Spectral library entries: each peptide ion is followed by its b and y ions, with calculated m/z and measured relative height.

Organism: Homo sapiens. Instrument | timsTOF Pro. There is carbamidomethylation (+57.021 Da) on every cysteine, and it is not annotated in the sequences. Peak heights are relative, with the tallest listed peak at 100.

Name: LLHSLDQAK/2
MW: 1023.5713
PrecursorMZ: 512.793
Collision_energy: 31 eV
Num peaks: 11
346.208 21 y3
364.234 33 b3
451.266 26 b4
461.235 49 y4
574.320 22 y5
661.352 100 y6
679.377 31 b6
798.410 44 y7
807.436 22 b7
878.473 19 b8
911.495 19 y8

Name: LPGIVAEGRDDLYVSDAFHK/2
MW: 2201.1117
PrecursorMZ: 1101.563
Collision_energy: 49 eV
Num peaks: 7
284.172 75 y2
502.277 9 y4
680.398 65 b7
704.336 43 y6
803.405 70 y7
1008.547 100 b10
1399.722 95 b13

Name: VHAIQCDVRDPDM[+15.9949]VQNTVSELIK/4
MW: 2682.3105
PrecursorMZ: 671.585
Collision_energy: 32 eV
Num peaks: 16
421.256 65 b4
502.324 47 y4
589.356 30 y5
597.788 66 b10²⁺
688.424 30 y6
703.828 60 b12²⁺
777.345 100 b13²⁺
789.472 29 y7
824.372 50 b7
826.880 70 b14²⁺
903.515 72 y8
923.440 18 b8
1031.573 43 y9
1068.009 44 y18²⁺
1194.568 35 b10
1553.683 4 b13

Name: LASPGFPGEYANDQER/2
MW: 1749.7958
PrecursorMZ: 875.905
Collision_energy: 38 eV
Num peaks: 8
369.213 60 b4
547.247 42 y4
573.303 100 b6
732.327 79 y6
895.390 42 y7
1081.454 30 y9
1178.507 71 y10
1382.597 44 y12

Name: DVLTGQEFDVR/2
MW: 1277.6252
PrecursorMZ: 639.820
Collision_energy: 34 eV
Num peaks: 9
215.103 62 b2
274.187 61 y2
389.214 41 y3
536.283 31 y4
665.325 40 y5
793.384 32 y6
850.405 84 y7
951.453 100 y8
1064.537 15 y9

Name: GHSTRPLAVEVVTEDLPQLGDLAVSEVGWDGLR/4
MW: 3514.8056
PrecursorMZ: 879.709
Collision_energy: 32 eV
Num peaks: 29
345.224 48 y3
460.251 42 y4
524.780 50 b10²⁺
539.268 10 b5
559.285 93 y10²⁺
574.315 100 b11²⁺
594.804 46 y11²⁺
623.849 48 b12²⁺
646.331 44 y5
674.373 45 b13²⁺
703.352 38 y6
738.894 27 b14²⁺
796.407 58 b15²⁺
802.421 23 y7
852.949 40 b16²⁺
901.476 38 b17²⁺
906.468 22 y17²⁺
919.511 35 b9
931.463 25 y8
1018.495 45 y9
1020.523 15 y19²⁺
1022.047 50 b19²⁺
1108.071 42 b21²⁺
1117.564 57 y10
1135.569 34 y21²⁺
1188.601 51 y11
1200.132 31 b23²⁺
1293.182 38 b25²⁺
1435.748 56 b28²⁺

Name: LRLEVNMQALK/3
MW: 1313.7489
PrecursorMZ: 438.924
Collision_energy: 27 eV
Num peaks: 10
331.234 77 y3
383.277 36 b3
459.293 52 y4
512.319 63 b4
584.829 51 b10²⁺
590.333 75 y5
611.388 100 b5
704.376 60 y6
725.430 52 b6
856.471 30 b7

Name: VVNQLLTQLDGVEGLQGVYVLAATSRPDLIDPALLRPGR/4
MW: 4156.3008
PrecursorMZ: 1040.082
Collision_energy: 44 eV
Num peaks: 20
313.187 63 b3
440.280 100 y8²⁺
441.246 26 b4
497.793 36 y9²⁺
554.330 67 b5
554.335 45 y10²⁺
610.877 41 y11²⁺
667.414 44 b6
668.391 44 y12²⁺
768.461 31 b7
782.500 22 y7
879.552 19 y8
896.520 41 b8
960.045 40 y18²⁺
1009.604 17 b9
1066.121 29 y20²⁺
1147.653 27 y21²⁺
1197.187 41 y22²⁺
1225.698 68 y23²⁺
1439.301 67 y27²⁺

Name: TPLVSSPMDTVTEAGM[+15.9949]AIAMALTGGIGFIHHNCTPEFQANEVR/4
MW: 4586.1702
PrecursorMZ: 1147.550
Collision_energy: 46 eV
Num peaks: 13
411.260 94 b4
585.324 74 b6
1028.476 33 y17²⁺
1029.492 88 b10
1142.040 93 y20²⁺
1192.564 95 y21²⁺
1249.106 29 y22²⁺
1350.145 19 y24²⁺
1385.663 67 y25²⁺
1442.205 100 y26²⁺
1477.724 41 y27²⁺
1486.709 34 b15
1601.713 63 y13

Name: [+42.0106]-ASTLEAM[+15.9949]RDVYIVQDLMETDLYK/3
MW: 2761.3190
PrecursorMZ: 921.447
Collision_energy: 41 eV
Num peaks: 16
310.176 46 y2
538.287 34 y4
628.297 29 y10²⁺
639.335 100 y5
677.832 67 y11²⁺
734.374 62 y12²⁺
768.377 39 y6
815.905 51 y13²⁺
899.418 51 y7
918.435 31 b8
922.953 89 y15²⁺
1012.502 41 y8
1127.529 45 y9
1255.588 50 y10
1354.656 37 y11
1467.740 32 y12

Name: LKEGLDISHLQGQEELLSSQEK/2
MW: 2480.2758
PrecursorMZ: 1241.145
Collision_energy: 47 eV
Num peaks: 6
491.246 73 y4
656.361 91 b6
769.445 100 b7
1247.611 83 y11
1419.759 53 b13
1625.813 67 y14

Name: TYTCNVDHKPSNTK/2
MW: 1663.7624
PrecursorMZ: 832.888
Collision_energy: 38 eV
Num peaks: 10
362.203 65 y3
526.197 77 b4
546.288 54 y5
811.442 69 y7
854.335 39 b7
926.469 100 y8
991.394 35 b8
1025.537 90 y9
1119.489 59 b9
1216.542 32 b10

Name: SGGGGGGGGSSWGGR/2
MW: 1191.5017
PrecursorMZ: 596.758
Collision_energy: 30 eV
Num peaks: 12
289.162 57 y3
430.168 26 b7
475.241 38 y4
562.273 100 y5
631.243 44 b10
649.305 44 y6
706.327 56 y7
763.348 46 y8
820.370 46 y9
877.391 45 y10
934.413 71 y11
991.434 43 y12